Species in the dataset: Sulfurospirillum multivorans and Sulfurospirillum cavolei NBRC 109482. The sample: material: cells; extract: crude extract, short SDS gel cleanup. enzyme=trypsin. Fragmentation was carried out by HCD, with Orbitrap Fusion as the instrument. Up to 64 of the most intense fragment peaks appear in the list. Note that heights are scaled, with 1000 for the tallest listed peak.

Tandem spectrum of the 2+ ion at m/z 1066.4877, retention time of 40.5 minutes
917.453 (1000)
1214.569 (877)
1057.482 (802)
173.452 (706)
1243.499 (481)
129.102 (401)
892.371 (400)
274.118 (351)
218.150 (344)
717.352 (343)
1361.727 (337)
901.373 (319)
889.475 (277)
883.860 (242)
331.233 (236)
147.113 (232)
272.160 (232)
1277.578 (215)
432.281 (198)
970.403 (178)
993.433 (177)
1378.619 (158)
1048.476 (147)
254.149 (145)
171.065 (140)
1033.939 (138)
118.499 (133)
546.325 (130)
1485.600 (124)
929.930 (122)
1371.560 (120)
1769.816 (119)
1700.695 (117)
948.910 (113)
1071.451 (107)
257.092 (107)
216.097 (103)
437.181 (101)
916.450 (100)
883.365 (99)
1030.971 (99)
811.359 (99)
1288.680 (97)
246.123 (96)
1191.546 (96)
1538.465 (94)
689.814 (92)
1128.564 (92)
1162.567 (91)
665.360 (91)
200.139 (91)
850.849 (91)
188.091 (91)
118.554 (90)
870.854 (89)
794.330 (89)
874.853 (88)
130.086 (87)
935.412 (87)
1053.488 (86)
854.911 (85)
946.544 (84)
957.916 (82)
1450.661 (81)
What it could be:
1. AW[+15.9949]YFDRDTGDQNTNTLAK (prob. 90%)
Mods: oxidation on W2
Chemical formula: C92H134N26O33
Precursor mass error: +0.1 ppm
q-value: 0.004
Protein match: Outer membrane porin (SMUL_0926, A0AA86AMI0)
Organism: Sulfurospirillum multivorans
Precursor neutral mass: 2130.961 Da
Residues whose order the peaks leave open: F4-D5, R6-D7, G9-D10
Fragment ions:
1057.48,parent-H2O(2+)
1243.50,b10
129.10,y1-H2O
892.37,b15-H2O(2+)
274.12,b2
218.15,y2
717.35,y13(2+)
901.37,b15(2+)
889.48,y8
331.23,y3
147.11,y1
432.28,y4
970.40,b7
993.43,b17(2+)
546.33,y5
1485.60,b12
929.93,y16(2+)
1371.56,b11
1700.70,b14
948.91,b16-H2O(2+)
1071.45,b8
216.10,internal-NT
437.18,b3
1030.97,y17(2+)
246.12,a2
1162.57,y11
200.14,y2-H2O
850.85,b14(2+)
130.09,y1-NH3
957.92,b16(2+)